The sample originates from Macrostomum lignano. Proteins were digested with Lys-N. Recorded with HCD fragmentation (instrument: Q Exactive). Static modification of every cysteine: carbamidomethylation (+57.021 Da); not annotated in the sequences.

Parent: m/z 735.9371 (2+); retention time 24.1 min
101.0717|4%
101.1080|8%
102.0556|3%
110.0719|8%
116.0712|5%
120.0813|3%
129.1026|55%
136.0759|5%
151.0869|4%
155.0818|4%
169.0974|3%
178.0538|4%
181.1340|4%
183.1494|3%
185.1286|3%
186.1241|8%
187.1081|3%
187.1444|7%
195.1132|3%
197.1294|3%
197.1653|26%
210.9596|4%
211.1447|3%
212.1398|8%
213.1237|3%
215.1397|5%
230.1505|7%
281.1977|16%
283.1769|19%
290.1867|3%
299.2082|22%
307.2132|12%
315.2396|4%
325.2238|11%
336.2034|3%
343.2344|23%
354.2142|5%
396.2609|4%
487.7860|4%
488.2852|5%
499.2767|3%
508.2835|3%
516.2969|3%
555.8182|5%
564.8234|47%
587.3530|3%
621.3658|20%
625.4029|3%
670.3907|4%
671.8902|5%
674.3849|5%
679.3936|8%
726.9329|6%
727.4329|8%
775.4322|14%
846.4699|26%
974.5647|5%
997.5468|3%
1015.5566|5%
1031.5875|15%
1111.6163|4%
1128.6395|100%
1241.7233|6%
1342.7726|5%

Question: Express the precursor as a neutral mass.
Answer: Applying (m/z − 1.00728) × 2 yields 1469.860 Da.

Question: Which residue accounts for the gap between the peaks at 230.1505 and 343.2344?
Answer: Measured gap 113.0839 versus residue mass 113.0841: a match to leucine or isoleucine (L/I).

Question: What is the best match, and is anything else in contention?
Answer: KTLPGKATSVRAEL [99%]

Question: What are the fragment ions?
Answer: y4 at 488.29; y5 at 587.35; y6 at 674.38; y7 at 775.43; y8 at 846.47; y9 at 974.56; y9++ at 487.79; y10 at 1031.59; y10++ at 516.30; y11 at 1128.64; y11++ at 564.82; y12 at 1241.72; y12++ at 621.37; y13 at 1342.77; y13++ at 671.89; b2 at 230.15; b3 at 343.23; b6 at 625.40; b13++ at 670.39; y11-NH3 at 1111.62; y11-H2O++ at 555.82; b2-H2O at 212.14; b2-NH3 at 213.12; b3-H2O at 325.22; a1 at 101.11; a3 at 315.24; p-H2O++ at 726.93; int. PG at 155.08; int. SV-H2O at 169.10; int. LP-CO at 183.15; int. GK at 186.12; int. SV at 187.11; int. TL-CO at 187.14; int. TL-H2O at 197.13; int. LP at 211.14; int. TL at 215.14; int. PGK at 283.18; int. PGKA at 354.21; int. LPGK at 396.26; imm. E at 102.06; p-H2O++ M+1 at 727.43

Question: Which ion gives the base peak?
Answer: m/z 1128.6395 represents y11, namely the last 11 residues (PGKATSVRAEL), charge 1+.

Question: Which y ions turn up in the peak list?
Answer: y4, y5, y6, y7, y8, y9, y10, y11, y12 and y13.